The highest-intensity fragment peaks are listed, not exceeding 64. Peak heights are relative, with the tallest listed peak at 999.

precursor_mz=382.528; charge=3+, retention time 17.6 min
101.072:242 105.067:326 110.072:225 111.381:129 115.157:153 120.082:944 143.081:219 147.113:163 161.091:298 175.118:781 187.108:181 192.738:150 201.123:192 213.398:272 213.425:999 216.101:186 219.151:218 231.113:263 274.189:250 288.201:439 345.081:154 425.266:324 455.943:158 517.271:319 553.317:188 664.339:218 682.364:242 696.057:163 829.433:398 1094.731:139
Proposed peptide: TSQFEQHLR
Assignment confidence: 99%
Formula: C49H76N16O16; Calculated monoisotopic mass: 1144.5625 Da; Share of listed intensity explained: 46%; Cleavages seen: 6 of 8; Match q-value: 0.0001; Protein match: N5-carboxyaminoimidazole ribonucleotide synthase (purK, P9WHL9); Residues: 299-307; Protein's organism: Mycobacterium tuberculosis; Precursor neutral mass: 1144.562 Da; Stretches of unproven order: T1-Q3
Annotation:
- 120.082: immonium F
- 175.118: y1
- 288.201: y2
- 829.433: y6
- 425.266: y3
- 161.091: a2
- 682.364: y5
- 101.072: immonium Q
- 110.072: immonium H
- 553.317: y4

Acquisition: Species: Mycobacterium tuberculosis. Conditions of this sample: material: cells; medium: Middlebrook 7H9 with OADC; extract: whole-cell lysate, in-gel trypsin digest. Proteins were subjected to digestion with trypsin. Spectrometer: Q Exactive.